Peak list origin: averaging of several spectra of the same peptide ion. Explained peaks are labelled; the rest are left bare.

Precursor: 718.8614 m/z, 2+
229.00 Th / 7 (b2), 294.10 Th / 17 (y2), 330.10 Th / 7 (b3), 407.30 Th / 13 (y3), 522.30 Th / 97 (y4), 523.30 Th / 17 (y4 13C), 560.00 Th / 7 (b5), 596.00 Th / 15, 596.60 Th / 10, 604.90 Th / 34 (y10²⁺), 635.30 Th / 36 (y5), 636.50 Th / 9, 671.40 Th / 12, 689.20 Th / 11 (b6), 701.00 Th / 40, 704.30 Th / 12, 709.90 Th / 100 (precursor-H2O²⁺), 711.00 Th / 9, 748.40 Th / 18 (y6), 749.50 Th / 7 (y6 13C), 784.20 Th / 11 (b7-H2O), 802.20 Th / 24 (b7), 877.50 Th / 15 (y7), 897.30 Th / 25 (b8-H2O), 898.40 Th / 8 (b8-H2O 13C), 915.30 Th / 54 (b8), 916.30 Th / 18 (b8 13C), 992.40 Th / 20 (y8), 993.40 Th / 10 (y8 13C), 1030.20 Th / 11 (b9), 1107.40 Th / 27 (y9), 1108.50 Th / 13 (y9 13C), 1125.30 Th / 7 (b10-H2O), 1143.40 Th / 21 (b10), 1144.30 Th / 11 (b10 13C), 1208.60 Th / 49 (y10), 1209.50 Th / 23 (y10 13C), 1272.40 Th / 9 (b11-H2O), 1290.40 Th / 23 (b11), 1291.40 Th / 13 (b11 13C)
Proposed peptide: DLTDDELIDLFK
Confidence in the match: 99%
Modified residues: none
Chemical formula: C64H101N13O24
Protein: Dual-specificity RNA pseudouridine synthase RluF (rluF, P32684)
Stretches of unproven order: D1-L2

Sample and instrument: The material is from Escherichia coli. Dissociation method: CID. The fragment scans are low resolution (about ±0.5 m/z).